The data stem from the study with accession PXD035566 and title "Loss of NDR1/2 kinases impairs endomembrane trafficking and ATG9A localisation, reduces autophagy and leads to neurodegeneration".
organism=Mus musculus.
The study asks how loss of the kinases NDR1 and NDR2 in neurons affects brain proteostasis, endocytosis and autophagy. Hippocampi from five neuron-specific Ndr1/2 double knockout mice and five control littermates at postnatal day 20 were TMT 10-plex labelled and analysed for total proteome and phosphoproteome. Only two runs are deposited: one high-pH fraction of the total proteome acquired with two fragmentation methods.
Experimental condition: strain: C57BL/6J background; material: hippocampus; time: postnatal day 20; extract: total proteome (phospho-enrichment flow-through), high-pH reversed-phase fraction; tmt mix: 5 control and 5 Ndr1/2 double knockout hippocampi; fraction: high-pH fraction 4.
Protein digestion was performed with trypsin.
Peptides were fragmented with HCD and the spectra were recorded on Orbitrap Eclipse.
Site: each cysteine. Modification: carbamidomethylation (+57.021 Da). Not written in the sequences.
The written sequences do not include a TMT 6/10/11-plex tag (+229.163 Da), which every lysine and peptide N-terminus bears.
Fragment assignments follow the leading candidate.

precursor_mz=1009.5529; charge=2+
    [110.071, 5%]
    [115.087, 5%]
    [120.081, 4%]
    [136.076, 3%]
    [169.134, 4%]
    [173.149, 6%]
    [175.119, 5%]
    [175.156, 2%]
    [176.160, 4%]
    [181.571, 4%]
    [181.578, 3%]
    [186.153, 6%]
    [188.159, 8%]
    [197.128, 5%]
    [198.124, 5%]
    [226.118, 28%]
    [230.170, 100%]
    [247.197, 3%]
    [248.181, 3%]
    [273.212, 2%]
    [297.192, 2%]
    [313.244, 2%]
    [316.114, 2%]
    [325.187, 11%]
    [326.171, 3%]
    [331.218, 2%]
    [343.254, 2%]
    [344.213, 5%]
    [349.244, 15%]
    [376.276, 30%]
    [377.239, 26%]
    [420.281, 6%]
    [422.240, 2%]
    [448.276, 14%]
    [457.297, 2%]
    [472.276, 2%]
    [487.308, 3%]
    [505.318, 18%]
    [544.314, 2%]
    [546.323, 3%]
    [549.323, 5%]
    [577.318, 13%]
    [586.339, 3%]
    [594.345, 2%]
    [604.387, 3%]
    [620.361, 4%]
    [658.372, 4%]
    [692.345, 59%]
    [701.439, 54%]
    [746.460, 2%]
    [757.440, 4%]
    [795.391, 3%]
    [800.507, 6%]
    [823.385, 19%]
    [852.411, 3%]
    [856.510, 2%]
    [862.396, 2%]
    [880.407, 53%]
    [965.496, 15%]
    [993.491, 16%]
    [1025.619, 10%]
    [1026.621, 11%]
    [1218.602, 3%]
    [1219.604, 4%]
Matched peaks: 120.08 imm F, 169.13 VP-CO internal, 197.13 VP internal, 198.12 PQ-CO internal, 226.12 PQ internal, 230.17 cleaved tag, 316.11 AED internal, 325.19 PQV internal, 326.17 PVE internal, 349.24 a1, 376.28 y1, 377.24 b1, 420.28 a2, 422.24 PQVP internal, 448.28 b2, 487.31 y2-H2O, 505.32 y2, 549.32 a3, 577.32 b3, 604.39 y3, 692.35 b4, 701.44 y4, 795.39 a5, 800.51 y5, 823.39 b5, 852.41 a6, 862.40 b6-H2O, 880.41 b6, 965.50 a7, 993.49 b7, 1025.62 y7, 1026.62 y7 isotope, 1218.60 b9, 1219.60 b9 isotope
Assignment: FAEDMGIPQVPVEK
Confidence in the match: secure, 99%
Modifications: only the fixed ones | Formula: C86[13C]8H150N18[15N]2O26S | Calculated monoisotopic mass: 2017.0960 Da | Mass error: -2.4 ppm | Matched intensity: 84% | Cleavages seen: 12 of 13 | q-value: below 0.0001 | Protein match: Isoaspartyl peptidase/L-asparaginase (Asrgl1, Q8C0M9) | Organism: Mus musculus | Residues whose order the peaks leave open: P8-Q9